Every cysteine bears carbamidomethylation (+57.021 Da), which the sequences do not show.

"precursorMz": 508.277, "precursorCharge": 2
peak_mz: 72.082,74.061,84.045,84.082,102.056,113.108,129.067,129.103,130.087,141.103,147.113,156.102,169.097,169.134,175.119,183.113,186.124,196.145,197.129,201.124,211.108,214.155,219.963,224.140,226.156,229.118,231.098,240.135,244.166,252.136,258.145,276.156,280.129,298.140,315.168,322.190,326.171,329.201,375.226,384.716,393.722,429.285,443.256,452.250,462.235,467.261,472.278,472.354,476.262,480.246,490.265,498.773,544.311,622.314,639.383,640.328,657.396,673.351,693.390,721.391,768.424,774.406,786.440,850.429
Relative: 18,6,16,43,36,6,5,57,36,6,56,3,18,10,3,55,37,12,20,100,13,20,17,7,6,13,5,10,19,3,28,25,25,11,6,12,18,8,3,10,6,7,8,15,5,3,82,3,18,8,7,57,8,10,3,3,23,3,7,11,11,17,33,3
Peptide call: QITEDGKPK, very strong
Molecular formula: C43H74N12O16
Intensity explained: 31%
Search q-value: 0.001
Protein: Trehalose transporter 1 (Tret1, A1Z8N1)
Residues: 372-380
Organism: Drosophila melanogaster
Stretches of unproven order: Q1-I2, G6-K7
Interpreted peaks: 147.113: y1 | 244.166: y2 | 429.285: y4 | 544.311: y5 | 673.351: y6 | 774.406: y7 | 129.103: y1-H2O | 130.087: y1-NH3 | 226.156: y2-H2O | 224.140: b2-H2O | 326.171: b3-NH3 | 214.155: a2 | 74.061: T immonium | 84.045: E-H2O immonium | 84.082: K-NH3 immonium | 102.056: E immonium

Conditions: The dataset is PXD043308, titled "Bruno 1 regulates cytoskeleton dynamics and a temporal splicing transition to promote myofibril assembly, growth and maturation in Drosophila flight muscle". The sample material stems from Drosophila melanogaster. The study examines how the CELF family RNA-binding protein Bruno 1 (Bru1) controls myofibril assembly, growth and maturation and a developmental splicing transition in Drosophila indirect flight muscle. Whole-proteome label-free mass spectrometry compared control (w1118) and bru1 mutant (bru1M2) flight muscle at 72 h after puparium formation and in 1-day adults, with 4 biological replicates per genotype, alongside mRNA-Seq. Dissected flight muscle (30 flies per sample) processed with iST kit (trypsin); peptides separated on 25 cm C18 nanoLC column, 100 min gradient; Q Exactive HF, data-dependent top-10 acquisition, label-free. Experimental condition: material: flight muscle. The protease here was trypsin. MS instrument: Q Exactive HF | fragmentation: HCD.